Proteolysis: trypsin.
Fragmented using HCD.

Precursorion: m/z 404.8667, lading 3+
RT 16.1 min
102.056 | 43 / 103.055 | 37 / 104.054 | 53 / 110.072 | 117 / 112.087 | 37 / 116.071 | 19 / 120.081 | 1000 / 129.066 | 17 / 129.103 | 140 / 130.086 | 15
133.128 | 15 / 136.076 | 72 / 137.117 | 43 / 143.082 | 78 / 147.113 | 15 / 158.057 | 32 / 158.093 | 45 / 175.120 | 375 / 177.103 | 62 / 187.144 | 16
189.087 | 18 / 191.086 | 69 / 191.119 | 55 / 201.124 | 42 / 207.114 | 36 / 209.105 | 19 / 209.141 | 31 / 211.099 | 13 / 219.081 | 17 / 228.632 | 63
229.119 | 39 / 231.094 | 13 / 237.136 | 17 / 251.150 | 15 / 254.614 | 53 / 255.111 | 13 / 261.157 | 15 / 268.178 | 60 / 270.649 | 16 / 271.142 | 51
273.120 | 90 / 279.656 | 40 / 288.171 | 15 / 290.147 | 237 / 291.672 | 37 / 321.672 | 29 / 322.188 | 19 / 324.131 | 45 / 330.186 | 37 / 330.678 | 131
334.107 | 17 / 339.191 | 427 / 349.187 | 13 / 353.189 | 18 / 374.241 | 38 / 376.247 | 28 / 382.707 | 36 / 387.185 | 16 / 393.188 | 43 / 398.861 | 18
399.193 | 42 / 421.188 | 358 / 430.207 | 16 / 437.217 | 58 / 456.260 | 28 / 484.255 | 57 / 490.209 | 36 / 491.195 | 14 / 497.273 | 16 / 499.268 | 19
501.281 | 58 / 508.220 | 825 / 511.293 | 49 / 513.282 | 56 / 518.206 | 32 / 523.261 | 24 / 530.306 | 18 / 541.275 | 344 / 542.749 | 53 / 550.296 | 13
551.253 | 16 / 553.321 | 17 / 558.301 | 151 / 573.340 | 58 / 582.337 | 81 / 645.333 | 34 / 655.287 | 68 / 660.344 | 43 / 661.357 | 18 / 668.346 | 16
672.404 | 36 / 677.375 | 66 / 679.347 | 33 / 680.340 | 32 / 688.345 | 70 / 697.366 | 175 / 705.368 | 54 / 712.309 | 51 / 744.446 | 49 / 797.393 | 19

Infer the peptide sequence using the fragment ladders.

Precursor m/z 404.8667 at 3+ works out to 1211.578 Da neutral mass.

y series, C-terminal residue first, counted from water plus a proton (19.018):
y1 175.120: +156.102 = R
y2 290.147: +115.027 = D
y3 421.188: +131.041 = M
y4 508.220: +87.032 = S
y5 655.287: +147.067 = F
y6 712.309: +57.022 = G
Subtracting the last y ion from MH+: 500.28 = unidentified residues

The b series goes from the N-terminus, and its starting value is a proton (1.007):
b 501.281: +500.274 = unidentified residues
b 558.301: +57.020 = G
b 705.368: +147.067 = F

Putting the steps together: [500.274]GFSMDR. This is not a full sequence.

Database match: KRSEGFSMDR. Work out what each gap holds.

Gap 500.274 -> KRSE (500.271)
Its calculated mass is 1211.572 Da, and the precursor gives 1211.578.

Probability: 99%
Peak labels:
- immonium E, 102.06
- immonium M, 104.05
- immonium R-NH3, 112.09
- immonium F, 120.08
- y1-NH3, 158.09
- y1, 175.12
- int SM-CO, 191.09
- y3²⁺, 211.10
- int SM, 219.08
- y4²⁺, 254.61
- b2-NH3, 268.18
- b5-H2O²⁺, 270.65
- b5-NH3²⁺, 271.14
- y2-NH3, 273.12
- b5²⁺, 279.66
- y2, 290.15
- int SMD, 334.11
- b6²⁺, 353.19
- precursor-H2O³⁺, 398.86
- precursor-NH3³⁺, 399.19
- y3, 421.19
- int RSEG, 430.21
- b4-NH3, 484.26
- y4-H2O, 490.21
- y4-NH3, 491.20
- b4, 501.28
- y4, 508.22
- a5, 530.31
- b5-NH3, 541.28
- y9²⁺, 542.75
- b5, 558.30
- y5, 655.29
- a6, 677.38
- b6-NH3, 688.35
- b6, 705.37
- y6, 712.31